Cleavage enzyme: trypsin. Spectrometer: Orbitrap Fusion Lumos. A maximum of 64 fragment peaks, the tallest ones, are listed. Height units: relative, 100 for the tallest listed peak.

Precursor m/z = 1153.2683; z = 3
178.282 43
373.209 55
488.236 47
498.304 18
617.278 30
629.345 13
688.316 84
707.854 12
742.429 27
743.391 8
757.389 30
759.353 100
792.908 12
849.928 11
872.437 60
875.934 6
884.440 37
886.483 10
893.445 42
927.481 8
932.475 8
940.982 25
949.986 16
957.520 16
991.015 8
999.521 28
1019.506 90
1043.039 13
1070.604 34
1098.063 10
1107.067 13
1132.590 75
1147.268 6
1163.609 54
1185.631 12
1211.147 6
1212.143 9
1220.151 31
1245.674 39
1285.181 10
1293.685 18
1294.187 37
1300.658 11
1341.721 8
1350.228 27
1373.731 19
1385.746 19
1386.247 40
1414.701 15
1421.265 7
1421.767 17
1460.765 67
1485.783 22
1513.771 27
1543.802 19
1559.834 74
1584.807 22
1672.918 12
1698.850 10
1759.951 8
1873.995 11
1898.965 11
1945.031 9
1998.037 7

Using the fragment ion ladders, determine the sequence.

The precursor m/z of 1153.2683 at charge 3+ translates to a neutral mass of 3456.783 Da.

The y-ion series, read from the C-terminus, with a start of 19.018 (water plus a proton):
y 373.209: +354.191 = unidentified residues
y 488.236: +115.027 = D
y 617.278: +129.042 = E
y 688.316: +71.038 = A
y 759.353: +71.037 = A
y 872.437: +113.084 = L/I
y 1019.506: +147.069 = F
y 1132.590: +113.084 = L/I
y 1245.674: +113.084 = L/I
y 1373.731: +128.057 = Q
y 1460.765: +87.034 = S
y 1559.834: +99.069 = V
y 1672.918: +113.084 = L/I
y 1759.951: +87.033 = S
y 1873.995: +114.044 = N
y 1945.031: +71.036 = A
What is left from the last y ion to MH+: 1512.76 = unidentified residues

With a proton (1.007) as the starting point, the b ladder from the N-terminus reads:
b 498.304: +497.297 = unidentified residues
b 629.345: +131.041 = M
b 742.429: +113.084 = L/I
b 886.483: +144.054 = a gap that could be G + S
b 957.520: +71.037 = A
b 1070.604: +113.084 = L/I
b 1185.631: +115.027 = D
b 1300.658: +115.027 = D
b 1414.701: +114.043 = N
b 1513.771: +99.070 = V
b 1584.807: +71.036 = A
b 1698.850: +114.043 = N
b 1898.965: +200.115 = a gap that could be L/I + S, or T + V
b 1998.037: +99.072 = V

These singly charged ions give only part of the sequence: <497.297>ML<144.054>ALDDNVANSLVSQLLFLAAED<354.191>. L is written for L/I.

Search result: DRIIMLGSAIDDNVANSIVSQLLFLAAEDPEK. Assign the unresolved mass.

DRII weighs 497.296, for the gap of 497.297.
GS weighs 144.053, for the gap of 144.054.
PEK weighs 354.190, for the gap of 354.191.
Whole peptide: calculated 3456.781 Da, measured 3456.783.

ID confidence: confident
Peak annotations: y3 +PEK at 373.21; y4 +D at 488.24; y5 +E at 617.28; y6 +A at 688.32; y7 +A at 759.35; y8 +L at 872.44; y9 +F at 1019.51; y10 +L at 1132.59; y11 +L at 1245.67; y12 +Q at 1373.73; y13 +S at 1460.77; y14 +V at 1559.83; y15 +I at 1672.92; y16 +S at 1759.95; y17 +N at 1874.00; y18 +A at 1945.03; b4 at 498.30; b5 +M at 629.35; b6 +L at 742.43; b8 +GS at 886.48; b9 +A at 957.52; b10 +I at 1070.60; b11 +D at 1185.63; b12 +D at 1300.66; b13 +N at 1414.70; b13²⁺ at 707.85; b14 +V at 1513.77; b14²⁺ at 757.39; b15 +A at 1584.81; b15²⁺ at 792.91; b16 +N at 1698.85; b16²⁺ at 849.93; b17²⁺ +S at 893.45; b18 +I at 1898.97; b18²⁺ at 949.99; b19 +V at 1998.04; b19²⁺ at 999.52; b20²⁺ +S at 1043.04; b21²⁺ +Q at 1107.07; b22²⁺ +L at 1163.61; b23²⁺ +L at 1220.15; b24²⁺ +F at 1293.69; b25²⁺ +L at 1350.23; b26²⁺ +A at 1385.75; b27²⁺ +A at 1421.27; b28²⁺ +E at 1485.78; b17-H2O²⁺ at 884.44; b18-H2O²⁺ at 940.98; b19-NH3²⁺ at 991.02; b21-H2O²⁺ at 1098.06; b23-H2O²⁺ at 1211.15; b24-NH3²⁺ at 1285.18; b25-NH3²⁺ at 1341.72; precursor-H2O³⁺ at 1147.27; b24²⁺ M+1 at 1294.19; b26²⁺ M+1 at 1386.25; b27²⁺ M+1 at 1421.77